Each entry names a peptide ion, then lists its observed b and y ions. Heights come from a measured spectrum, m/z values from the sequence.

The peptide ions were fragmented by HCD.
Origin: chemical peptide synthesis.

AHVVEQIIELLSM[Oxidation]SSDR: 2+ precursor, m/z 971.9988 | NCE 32
<peaks>
175.119 (I=23.36) = y1
209.103 (I=100.00) = b2
308.172 (I=99.56) = b3
407.240 (I=20.97) = b4
536.283 (I=20.50) = b5
664.341 (I=26.00) = b6
698.277 (I=14.28) = y6
777.425 (I=27.83) = b7
811.361 (I=6.92) = y7
890.509 (I=6.18) = b8
924.445 (I=5.81) = y8
936.480 (I=4.94) = y16(2+)
1019.552 (I=15.22) = b9
1053.488 (I=17.47) = y9
1132.636 (I=4.19) = b10
1166.572 (I=31.37) = y10
1279.656 (I=13.51) = y11
1407.715 (I=16.33) = y12
1536.757 (I=17.03) = y13
1635.826 (I=25.78) = y14
1734.894 (I=11.61) = y15
</peaks>

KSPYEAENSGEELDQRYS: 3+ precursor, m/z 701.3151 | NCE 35
<peaks>
106.050 (I=4.21) = y1
157.097 (I=3.14) = b3(2+)
216.134 (I=8.37) = b2
269.113 (I=5.65) = y2
334.654 (I=1.28) = y5(2+)
425.214 (I=15.93) = y3
476.250 (I=4.30) = b4
503.727 (I=3.18) = b9(2+)
553.273 (I=100.00) = y4
605.293 (I=11.22) = b5
668.300 (I=67.19) = y5
676.330 (I=9.99) = b6
781.384 (I=44.34) = y6
805.373 (I=15.03) = b7
910.427 (I=32.08) = y7
917.416 (I=3.42) = b16(2+)
919.416 (I=9.46) = b8
1006.448 (I=4.43) = b9
1039.469 (I=8.15) = y8
1063.469 (I=7.28) = b10
1096.491 (I=11.78) = y9
1183.523 (I=2.69) = y10
1192.512 (I=6.72) = b11
1321.554 (I=3.74) = b12
</peaks>

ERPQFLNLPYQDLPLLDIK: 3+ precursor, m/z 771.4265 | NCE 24
<peaks>
147.113 (I=3.32) = y1
260.197 (I=7.51) = y2
286.151 (I=6.23) = b2
349.726 (I=3.75) = y6(2+)
375.224 (I=8.47) = y3
386.211 (I=4.98) = b6(2+)
406.268 (I=0.88) = y7(2+)
443.233 (I=26.17) = b7(2+)
488.308 (I=3.53) = y4
499.775 (I=41.53) = b8(2+)
511.262 (I=2.85) = b4
527.811 (I=4.56) = y9(2+)
548.301 (I=11.58) = b9(2+)
601.392 (I=1.41) = y5
609.342 (I=1.89) = y10(2+)
629.833 (I=3.76) = b10(2+)
657.869 (I=100.00) = y11(2+)
693.862 (I=4.02) = b11(2+)
698.445 (I=42.87) = y6
714.411 (I=12.62) = y12(2+)
751.375 (I=13.87) = b12(2+)
771.415 (I=53.08) = b6
807.917 (I=6.38) = b13(2+)
811.529 (I=10.46) = y7
856.444 (I=1.66) = b14(2+)
885.458 (I=41.63) = b7
912.986 (I=1.14) = b15(2+)
926.556 (I=26.61) = y8
998.542 (I=70.95) = b8
1014.064 (I=5.90) = y17(2+)
1027.041 (I=1.59) = b17(2+)
1054.614 (I=19.23) = y9
1217.678 (I=12.51) = y10
1258.658 (I=5.10) = b10
1314.730 (I=45.04) = y11
</peaks>

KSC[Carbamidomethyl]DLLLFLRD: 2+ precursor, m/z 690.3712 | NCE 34
<peaks>
134.045 (I=1.12) = y1
216.134 (I=14.09) = b2
290.146 (I=11.22) = y2
376.165 (I=6.69) = b3
403.230 (I=15.43) = y3
489.260 (I=0.97) = b8(2+)
491.192 (I=21.92) = b4
550.298 (I=43.13) = y4
604.276 (I=10.35) = b5
623.852 (I=10.91) = b10(2+)
663.382 (I=57.03) = y5
717.360 (I=10.67) = b6
776.466 (I=52.92) = y6
830.444 (I=10.22) = b7
889.551 (I=56.11) = y7
977.512 (I=5.46) = b8
1004.578 (I=32.42) = y8
1090.597 (I=1.94) = b9
1164.608 (I=49.78) = y9
1251.640 (I=100.00) = y10
</peaks>

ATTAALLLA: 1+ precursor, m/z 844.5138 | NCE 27
<peaks>
173.092 (I=1.69) = b2
203.139 (I=4.79) = y2
274.140 (I=1.77) = b3
316.223 (I=1.48) = y3
345.177 (I=11.48) = b4
416.214 (I=39.06) = b5
429.307 (I=3.27) = y4
500.344 (I=0.82) = y5
529.298 (I=100.00) = b6
642.382 (I=85.79) = b7
755.466 (I=16.42) = b8
</peaks>

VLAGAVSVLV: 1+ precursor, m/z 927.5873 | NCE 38
<peaks>
213.160 (I=87.60) = b2
231.170 (I=17.55) = y2
284.197 (I=23.68) = b3
341.218 (I=55.71) = b4
412.255 (I=100.00) = b5
511.324 (I=16.32) = b6
598.356 (I=13.64) = b7
</peaks>

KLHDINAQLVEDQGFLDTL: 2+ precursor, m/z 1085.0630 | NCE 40
<peaks>
132.102 (I=22.93) = y1
233.150 (I=51.42) = y2
242.186 (I=26.37) = b2
379.245 (I=63.85) = b3
461.261 (I=26.57) = y4
494.272 (I=88.02) = b4
517.293 (I=76.05) = b9(2+)
566.827 (I=17.83) = b10(2+)
607.356 (I=73.16) = b5
631.349 (I=5.85) = b11(2+)
688.862 (I=9.25) = b12(2+)
721.399 (I=38.24) = b6
781.402 (I=9.12) = b14(2+)
792.436 (I=87.70) = b7
793.409 (I=19.71) = y7
920.495 (I=100.00) = b8
1033.579 (I=78.82) = b9
1132.647 (I=39.11) = b10
1261.690 (I=9.12) = b11
1376.717 (I=6.65) = b12
</peaks>

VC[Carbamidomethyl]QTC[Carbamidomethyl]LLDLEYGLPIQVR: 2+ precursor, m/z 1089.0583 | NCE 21
<peaks>
175.119 (I=10.25) = y1
274.187 (I=5.94) = y2
388.165 (I=4.96) = b3
402.246 (I=9.89) = y3
489.213 (I=6.96) = b4
612.383 (I=100.00) = y5
725.467 (I=7.81) = y6
782.488 (I=26.81) = y7
875.411 (I=11.80) = b7
945.552 (I=20.47) = y8
990.438 (I=8.96) = b8
1074.594 (I=18.37) = y9
1103.522 (I=10.73) = b9
1187.678 (I=13.40) = y10
1232.565 (I=9.82) = b10
1302.705 (I=20.65) = y11
1395.628 (I=8.71) = b11
1415.789 (I=9.42) = y12
1565.734 (I=18.23) = b13
</peaks>

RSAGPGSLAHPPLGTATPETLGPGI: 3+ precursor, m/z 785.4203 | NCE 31
<peaks>
132.102 (I=1.30) = y1
189.123 (I=6.85) = y2
286.176 (I=100.00) = y3
343.198 (I=56.01) = y4
372.199 (I=0.81) = b4
456.282 (I=5.51) = y5
467.746 (I=7.51) = b10(2+)
516.273 (I=5.44) = b11(2+)
557.329 (I=3.75) = y6
613.305 (I=2.46) = b7
621.341 (I=11.58) = b13(2+)
649.852 (I=5.26) = b14(2+)
700.376 (I=5.22) = b15(2+)
726.389 (I=3.74) = b8
735.894 (I=19.71) = b16(2+)
779.417 (I=4.82) = y16(2+)
783.425 (I=6.49) = y8
786.418 (I=48.02) = b17(2+)
797.426 (I=12.37) = b9
834.944 (I=2.21) = b18(2+)
899.466 (I=28.10) = b19(2+)
934.485 (I=89.01) = b10
949.990 (I=26.83) = b20(2+)
1006.532 (I=12.19) = b21(2+)
1031.538 (I=3.79) = b11
1035.042 (I=34.79) = b22(2+)
1112.079 (I=1.98) = b24(2+)
1241.675 (I=2.22) = b13
1571.829 (I=3.85) = b17
</peaks>

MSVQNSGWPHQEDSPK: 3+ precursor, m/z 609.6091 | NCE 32
<peaks>
147.113 (I=6.66) = y1
219.080 (I=25.66) = b2
244.166 (I=19.06) = y2
318.148 (I=5.53) = b3
331.198 (I=19.57) = y3
420.696 (I=8.54) = y7(2+)
446.225 (I=7.30) = y4
469.222 (I=39.72) = y8(2+)
575.267 (I=8.50) = y5
590.773 (I=8.94) = y10(2+)
634.289 (I=13.22) = y11(2+)
691.301 (I=27.03) = b12(2+)
691.310 (I=27.03) = y12(2+)
703.326 (I=18.74) = y6
755.339 (I=15.95) = y13(2+)
804.874 (I=7.70) = y14(2+)
840.385 (I=16.76) = y7
848.390 (I=13.67) = y15(2+)
937.437 (I=100.00) = y8
1123.517 (I=2.76) = y9
1124.494 (I=1.75) = b10
1180.538 (I=9.14) = y10
1267.570 (I=7.22) = y11
1381.595 (I=7.65) = b12
1381.613 (I=7.65) = y12
</peaks>

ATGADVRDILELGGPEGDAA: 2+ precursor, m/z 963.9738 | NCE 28
<peaks>
161.092 (I=3.98) = y2
173.092 (I=3.54) = b2
230.114 (I=2.52) = b3
276.119 (I=1.14) = y3
301.151 (I=4.06) = b4
333.140 (I=4.02) = y4
416.178 (I=7.07) = b5
462.183 (I=0.73) = y5
506.775 (I=0.76) = b10(2+)
515.246 (I=2.74) = b6
559.236 (I=59.57) = y6
571.296 (I=4.49) = b11(2+)
616.257 (I=41.28) = y7
627.838 (I=1.44) = b12(2+)
656.349 (I=2.64) = b13(2+)
671.347 (I=8.60) = b7
673.279 (I=56.45) = y8
684.859 (I=5.15) = b14(2+)
733.386 (I=1.93) = b15(2+)
786.363 (I=45.70) = y9
786.374 (I=45.70) = b8
797.907 (I=6.22) = b16(2+)
877.931 (I=1.12) = y18(2+)
883.931 (I=9.28) = b18(2+)
899.458 (I=27.17) = b9
915.405 (I=12.35) = y10
919.450 (I=8.89) = b19(2+)
1012.542 (I=54.88) = b10
1028.490 (I=7.27) = y11
1141.573 (I=84.23) = y12
1141.585 (I=84.23) = b11
1254.669 (I=100.00) = b12
1256.600 (I=0.98) = y13
1311.690 (I=47.58) = b13
1368.712 (I=51.95) = b14
1412.702 (I=5.36) = y14
1511.770 (I=2.52) = y15
1594.807 (I=6.95) = b16
1626.797 (I=1.68) = y16
1651.829 (I=1.32) = b17
1766.856 (I=0.85) = b18
</peaks>

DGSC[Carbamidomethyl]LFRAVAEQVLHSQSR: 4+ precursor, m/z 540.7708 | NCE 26
<peaks>
173.056 (I=22.27) = b2
175.119 (I=1.12) = y1
260.088 (I=10.45) = b3
307.654 (I=7.42) = y5(2+)
364.196 (I=6.43) = y6(2+)
385.535 (I=3.16) = y10(3+)
390.210 (I=1.09) = y3
413.730 (I=3.04) = y7(2+)
418.558 (I=1.08) = y11(3+)
418.690 (I=4.13) = b7(2+)
420.118 (I=3.30) = b4
454.208 (I=4.67) = b8(2+)
477.242 (I=11.79) = y4
477.759 (I=10.21) = y8(2+)
494.271 (I=25.68) = y13(3+)
503.742 (I=3.53) = b9(2+)
533.202 (I=2.10) = b5
539.261 (I=1.07) = b10(2+)
542.281 (I=16.06) = y9(2+)
543.294 (I=86.13) = y14(3+)
577.799 (I=85.11) = y10(2+)
580.988 (I=82.18) = y15(3+)
614.300 (I=21.59) = y5
627.333 (I=9.03) = y11(2+)
634.332 (I=100.00) = y16(3+)
662.852 (I=16.16) = y12(2+)
663.343 (I=96.73) = y17(3+)
682.350 (I=19.71) = y18(3+)
727.385 (I=9.03) = y6
826.453 (I=2.17) = y7
907.409 (I=7.12) = b8
1006.477 (I=1.14) = b9
</peaks>

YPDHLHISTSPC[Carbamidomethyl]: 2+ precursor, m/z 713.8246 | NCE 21
<peaks>
179.048 (I=3.34) = y1
276.101 (I=100.00) = y2
363.133 (I=16.06) = y3
376.150 (I=4.25) = b3
464.181 (I=2.25) = y4
513.209 (I=2.49) = b4
551.213 (I=12.66) = y5
576.278 (I=2.97) = b10(2+)
624.804 (I=4.61) = b11(2+)
626.293 (I=12.43) = b5
664.297 (I=5.50) = y6
763.352 (I=5.77) = b6
801.356 (I=5.72) = y7
876.436 (I=18.36) = b7
963.468 (I=4.63) = b8
1051.499 (I=2.07) = y9
1064.516 (I=7.89) = b9
1151.548 (I=35.79) = b10
</peaks>

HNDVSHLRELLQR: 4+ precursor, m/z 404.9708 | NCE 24
<peaks>
175.119 (I=5.95) = y1
252.109 (I=8.31) = b2
277.122 (I=3.06) = b5(2+)
303.178 (I=16.99) = y2
320.498 (I=1.63) = b8(3+)
345.651 (I=10.08) = b6(2+)
355.549 (I=43.46) = y8(3+)
363.513 (I=7.07) = b9(3+)
367.136 (I=67.38) = b3
384.560 (I=24.68) = y9(3+)
401.207 (I=23.69) = b10(3+)
407.748 (I=11.96) = y6(2+)
416.262 (I=11.46) = y3
417.582 (I=41.75) = y10(3+)
455.925 (I=5.76) = y11(3+)
464.290 (I=100.00) = y7(2+)
466.204 (I=30.25) = b4
480.244 (I=1.64) = b8(2+)
493.939 (I=14.65) = y12(3+)
529.346 (I=6.15) = y4
532.820 (I=81.40) = y8(2+)
544.765 (I=1.87) = b9(2+)
553.237 (I=16.14) = b5
576.336 (I=86.52) = y9(2+)
601.307 (I=9.75) = b10(2+)
625.870 (I=9.88) = y10(2+)
658.388 (I=2.85) = y5
683.383 (I=5.14) = y11(2+)
</peaks>